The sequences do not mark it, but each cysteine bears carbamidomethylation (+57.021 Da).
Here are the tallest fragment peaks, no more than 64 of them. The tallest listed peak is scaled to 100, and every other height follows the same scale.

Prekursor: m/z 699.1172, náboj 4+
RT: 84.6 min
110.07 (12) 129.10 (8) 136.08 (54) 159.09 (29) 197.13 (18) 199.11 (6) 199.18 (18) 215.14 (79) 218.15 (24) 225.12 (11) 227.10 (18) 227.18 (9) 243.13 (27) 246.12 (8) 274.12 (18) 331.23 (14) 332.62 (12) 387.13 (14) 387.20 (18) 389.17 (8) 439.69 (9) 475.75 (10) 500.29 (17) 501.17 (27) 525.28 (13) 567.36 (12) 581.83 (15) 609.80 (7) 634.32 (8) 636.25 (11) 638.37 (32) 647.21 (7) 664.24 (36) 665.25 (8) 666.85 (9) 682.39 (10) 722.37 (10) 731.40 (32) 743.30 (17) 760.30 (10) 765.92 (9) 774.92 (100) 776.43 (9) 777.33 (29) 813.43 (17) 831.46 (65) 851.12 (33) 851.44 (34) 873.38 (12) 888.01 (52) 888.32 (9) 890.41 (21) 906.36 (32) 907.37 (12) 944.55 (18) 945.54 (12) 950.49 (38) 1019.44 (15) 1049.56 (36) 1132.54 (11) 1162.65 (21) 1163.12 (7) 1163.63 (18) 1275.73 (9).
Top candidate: ELPECNYLLISWLIVHMDHVIAK
Posterior probability: 99%
PTMs: only the fixed ones
Chemical formula: C129H201N31O34S2
Mass error: +0.1 ppm
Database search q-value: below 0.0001
From protein: RalA-binding protein 1 (RALBP1, Q15311)
Residues: 309-331
Precursor neutral mass: 2792.440 Da
Labelled peaks:
y2	218.15
y3	331.23
y5	567.36
y6	682.39
y7	813.43
y8	950.49
y8++	475.75
y9	1049.56
y9++	525.28
y10	1162.65
y10++	581.83
y11	1275.73
y11++	638.37
y12++	731.40
y13++	774.92
y14++	831.46
y15++	888.01
y16++	944.55
y19++	1163.12
y21+++	851.12
b2	243.13
b6	743.30
b7	906.36
b8	1019.44
b9	1132.54
y1-H2O	129.10
y13-H2O++	765.92
b2-H2O	225.12
a2	215.14
int(PE-CO)	199.11
int(LL-CO)	199.18
int(PE)	227.10
int(LL)	227.18
int(SW-CO)	246.12
int(SW)	274.12
int(PEC)	387.13
int(ISW)	387.20
int(LISW)	500.29
int(PECNYL)	777.33
imm. H	110.07
imm. Y	136.08
imm. W	159.09
y19++ M+1	1163.63

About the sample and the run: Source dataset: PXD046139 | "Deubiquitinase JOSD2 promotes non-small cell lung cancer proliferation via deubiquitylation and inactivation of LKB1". Organism of origin: Homo sapiens. Experimental condition: material: cell lysate affinity pull-down. For digestion, trypsin was used. Setup: Q Exactive Plus, HCD.